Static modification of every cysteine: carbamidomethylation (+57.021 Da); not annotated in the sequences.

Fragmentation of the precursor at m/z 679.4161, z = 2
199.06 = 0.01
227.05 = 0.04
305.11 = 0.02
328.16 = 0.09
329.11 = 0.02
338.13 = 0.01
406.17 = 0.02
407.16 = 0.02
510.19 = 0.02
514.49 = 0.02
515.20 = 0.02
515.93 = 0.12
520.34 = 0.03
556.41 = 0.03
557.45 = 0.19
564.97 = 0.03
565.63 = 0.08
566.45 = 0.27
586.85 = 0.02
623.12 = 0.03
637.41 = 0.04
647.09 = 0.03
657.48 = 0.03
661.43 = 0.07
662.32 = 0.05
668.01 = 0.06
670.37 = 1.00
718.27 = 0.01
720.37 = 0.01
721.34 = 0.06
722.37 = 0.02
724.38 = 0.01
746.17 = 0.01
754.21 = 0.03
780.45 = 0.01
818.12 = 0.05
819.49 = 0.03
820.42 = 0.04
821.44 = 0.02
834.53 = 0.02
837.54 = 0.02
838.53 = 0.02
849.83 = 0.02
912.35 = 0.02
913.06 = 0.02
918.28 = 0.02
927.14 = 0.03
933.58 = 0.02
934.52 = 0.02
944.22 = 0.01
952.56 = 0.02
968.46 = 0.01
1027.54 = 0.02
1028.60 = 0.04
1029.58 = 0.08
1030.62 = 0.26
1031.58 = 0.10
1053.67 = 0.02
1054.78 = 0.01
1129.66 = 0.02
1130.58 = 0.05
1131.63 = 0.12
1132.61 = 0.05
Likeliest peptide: ILTPLVSLDTPGK(+4) 99%
Formula: C62H104[2H]4N14O19
Calculated monoisotopic mass: 1356.8166 Da
Mass error: +0.8 ppm
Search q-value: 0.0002
Protein's organism: Homo sapiens
Interpreted peaks: b2 (227.05), b3 (328.16), y4 (406.17), y10^2 (515.93), b5-H2O (520.34), y11-H2O^2 (557.45), y11^2 (566.45), b6 (637.41), precursor-H2O^2 (670.37), y7 (721.34), y7 M+1 (722.37), b7 (724.38), b8-H2O (819.49), y8 (820.42), y8 M+1 (821.44), b8 (837.54), y9 (933.58), b9 (952.56), y10 (1030.62), y10 M+1 (1031.58), y11 (1131.63)

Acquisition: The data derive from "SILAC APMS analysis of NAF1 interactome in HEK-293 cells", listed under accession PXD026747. Organism: Homo sapiens. The sample: strain: Flp-In T-REx 293; material: cells; time: 3 h induction. The peptides result from digestion with trypsin. Tandem mass spectra were obtained on LTQ Orbitrap Elite. MS2 resolution: low (0.5 m/z tolerance).